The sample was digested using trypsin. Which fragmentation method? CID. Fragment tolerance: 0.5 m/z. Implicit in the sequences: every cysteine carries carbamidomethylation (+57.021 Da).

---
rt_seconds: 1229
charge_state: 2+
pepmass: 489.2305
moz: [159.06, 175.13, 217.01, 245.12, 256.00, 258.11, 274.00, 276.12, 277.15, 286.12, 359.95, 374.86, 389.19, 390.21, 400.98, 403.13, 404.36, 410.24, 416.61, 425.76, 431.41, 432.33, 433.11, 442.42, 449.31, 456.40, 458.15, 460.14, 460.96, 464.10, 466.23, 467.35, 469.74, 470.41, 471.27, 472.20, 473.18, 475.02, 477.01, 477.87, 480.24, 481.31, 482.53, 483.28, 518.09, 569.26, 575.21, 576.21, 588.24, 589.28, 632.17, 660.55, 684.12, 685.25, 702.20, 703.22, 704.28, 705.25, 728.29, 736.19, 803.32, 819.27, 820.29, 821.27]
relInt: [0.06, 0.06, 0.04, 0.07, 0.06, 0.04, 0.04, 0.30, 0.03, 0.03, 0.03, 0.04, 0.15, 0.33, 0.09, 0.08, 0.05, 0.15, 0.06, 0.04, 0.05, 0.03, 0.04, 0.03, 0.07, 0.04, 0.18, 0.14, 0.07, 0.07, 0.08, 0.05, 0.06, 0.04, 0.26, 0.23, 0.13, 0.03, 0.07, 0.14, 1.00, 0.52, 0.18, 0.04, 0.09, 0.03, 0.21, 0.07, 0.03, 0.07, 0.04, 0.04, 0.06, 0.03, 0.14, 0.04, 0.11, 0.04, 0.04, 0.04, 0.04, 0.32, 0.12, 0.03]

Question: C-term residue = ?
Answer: Arginine (R)

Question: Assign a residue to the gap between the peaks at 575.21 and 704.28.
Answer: Gap of 129.07 observed, consistent with residue mass 129.04 for glutamate (E).

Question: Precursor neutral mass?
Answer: Mass (neutral) 976.446 Da, computed as (m/z − 1.00728) × 2.

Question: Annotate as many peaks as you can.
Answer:
  175.13 y1+ +R
  276.12 y2+ +T
  389.19 y3+ +L
  460.14 y4+ +A
  575.21 y5+ +D
  704.28 y6+ +E
  819.27 y7+ +D
  410.24 y7++
  159.06 b2+ +GT
  274.00 b3+ +D
  403.13 b4+ +E
  518.09 b5+ +D
  589.28 b6+ +A
  702.20 b7+ +L
  803.32 b8+ +T
  258.11 y2-H2O+
  256.00 b3-H2O+
  684.12 b7-H2O+
  480.24 p-H2O++
  576.21 y5+ M+1
  685.25 b7-H2O+ M+1
  703.22 b7+ M+1
  705.25 y6+ M+1
  820.29 y7+ M+1

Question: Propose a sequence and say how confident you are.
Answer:
#1 GTDEDALTR, 0.99

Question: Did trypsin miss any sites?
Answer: Count: 0.

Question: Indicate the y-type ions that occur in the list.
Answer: y1, y2, y3, y4, y5, y6 and y7.

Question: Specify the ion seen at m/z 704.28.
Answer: The peak at m/z 704.28 is the ion y6+, which here means the last 6 residues (EDALTR), charge 1+.